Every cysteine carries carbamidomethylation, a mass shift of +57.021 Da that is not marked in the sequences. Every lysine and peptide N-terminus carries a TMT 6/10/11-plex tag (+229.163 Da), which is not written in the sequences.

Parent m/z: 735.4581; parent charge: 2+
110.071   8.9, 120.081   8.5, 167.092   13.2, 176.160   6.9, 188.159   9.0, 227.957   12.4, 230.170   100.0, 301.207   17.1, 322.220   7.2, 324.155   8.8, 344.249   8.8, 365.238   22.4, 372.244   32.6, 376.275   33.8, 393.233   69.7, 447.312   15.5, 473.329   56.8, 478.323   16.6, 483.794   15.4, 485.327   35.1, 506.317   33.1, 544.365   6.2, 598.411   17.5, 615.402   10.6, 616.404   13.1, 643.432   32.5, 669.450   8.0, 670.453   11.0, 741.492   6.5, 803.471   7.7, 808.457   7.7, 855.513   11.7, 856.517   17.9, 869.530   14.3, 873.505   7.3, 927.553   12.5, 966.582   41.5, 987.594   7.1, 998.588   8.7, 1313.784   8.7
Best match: AALLAADAAPK
Match confidence: 0.99
Other candidates: nothing close
Modifications: only the fixed ones
Calculated monoisotopic mass: 1468.9019 Da
Mass error: -0.2 ppm
Intensity explained: 43%
Bonds covered: 9 of 10
Taxon: Drosophila melanogaster
Measured neutral mass: 1468.902 Da
Ions assigned: [(230.170, "cleaved tag"), (473.329, "y2"), (485.327, "b3"), (376.275, "y1"), (372.244, "b2"), (598.411, "b4"), (301.207, "b1"), (855.513, "b7"), (615.402, "y4"), (344.249, "a2"), (669.450, "b5"), (544.365, "y3")]

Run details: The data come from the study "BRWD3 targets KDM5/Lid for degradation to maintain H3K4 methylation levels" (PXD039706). Sample origin: Drosophila melanogaster. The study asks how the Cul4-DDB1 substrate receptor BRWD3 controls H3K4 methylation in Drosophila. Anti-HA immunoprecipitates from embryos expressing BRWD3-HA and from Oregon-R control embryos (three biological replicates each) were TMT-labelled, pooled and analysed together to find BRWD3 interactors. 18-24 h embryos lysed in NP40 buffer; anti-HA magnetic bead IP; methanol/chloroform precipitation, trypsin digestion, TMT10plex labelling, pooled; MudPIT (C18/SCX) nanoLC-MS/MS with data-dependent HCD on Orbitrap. Experimental condition: material: embryos; time: 18-24 h after egg laying; extract: anti-HA immunoprecipitation; mixed conditions: BRWD3-HA IP and Oregon-R control IP, 3 replicates each. Peptides were produced with trypsin as the protease. Acquisition: HCD on Orbitrap Fusion.